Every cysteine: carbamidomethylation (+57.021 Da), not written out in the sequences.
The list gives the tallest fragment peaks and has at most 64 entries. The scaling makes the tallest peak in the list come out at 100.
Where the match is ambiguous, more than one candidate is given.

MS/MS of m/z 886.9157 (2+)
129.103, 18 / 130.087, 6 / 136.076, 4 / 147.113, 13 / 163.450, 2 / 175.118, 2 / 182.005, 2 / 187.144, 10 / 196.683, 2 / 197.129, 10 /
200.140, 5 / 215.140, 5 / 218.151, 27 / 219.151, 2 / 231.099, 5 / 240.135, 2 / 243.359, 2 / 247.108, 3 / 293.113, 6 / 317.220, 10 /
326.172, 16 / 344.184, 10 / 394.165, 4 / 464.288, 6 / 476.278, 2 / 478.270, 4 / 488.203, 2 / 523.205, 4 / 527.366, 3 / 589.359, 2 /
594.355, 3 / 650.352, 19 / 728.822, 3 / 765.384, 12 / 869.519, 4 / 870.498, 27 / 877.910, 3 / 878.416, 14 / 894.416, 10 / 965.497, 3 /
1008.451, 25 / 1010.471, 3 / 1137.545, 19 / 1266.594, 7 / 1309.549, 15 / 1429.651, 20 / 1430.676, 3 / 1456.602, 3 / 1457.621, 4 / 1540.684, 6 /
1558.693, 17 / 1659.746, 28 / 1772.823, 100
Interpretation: ITEYEKDEN[+0.9840]GEFVAK, firm, 99%
Mods: deamidation on N9
Mass error: +0.9 ppm
Intensity explained: 85%
Bonds covered: 12 of 14
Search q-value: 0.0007
Protein: DNA-directed RNA polymerase subunit beta' (rpoC, A0A7H8UAG5)
Protein's organism: Enterobacter cloacae
Order taken from the database: K6-D7, G10-E11
Marked peaks: 129.103 is y1-H2O; 130.087 is y1-NH3; 136.076 is imm. Y; 147.113 is y1; 187.144 is a2; 197.129 is b2-H2O; 200.140 is y2-H2O; 215.140 is b2; 218.151 is y2; 219.151 is y2 iso1; 231.099 is internal-TE; 293.113 is internal-EY; 317.220 is y3; 326.172 is b3-H2O; 344.184 is b3; 394.165 is internal-TEY; 464.288 is y4; 488.203 is internal-KDEN[+0.9840]; 523.205 is internal-TEYE; 650.352 is y6; 765.384 is y7; 877.910 is prec-H2O(2+); 894.416 is y8; 1008.451 is b8; 1137.545 is y10; 1266.594 is y11; 1309.549 is b11; 1429.651 is y12; 1430.676 is y12 iso1; 1456.602 is b12; 1457.621 is b12 iso1; 1540.684 is y13-H2O; 1558.693 is y13; 1659.746 is y14; 1772.823 is prec

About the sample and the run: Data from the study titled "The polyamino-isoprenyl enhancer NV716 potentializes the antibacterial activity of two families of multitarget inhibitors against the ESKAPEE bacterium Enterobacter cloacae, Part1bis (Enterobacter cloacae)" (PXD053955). Sample organism: Enterobacter cloacae. The sample: strain: ATCC 23355; material: cell lysate; extract: streptavidin enrichment of click-labelled proteins. Digest: trypsin. Spectra from Q Exactive Plus. Fragment m/z values are singly charged equivalents where a charge could be assigned, and as recorded otherwise.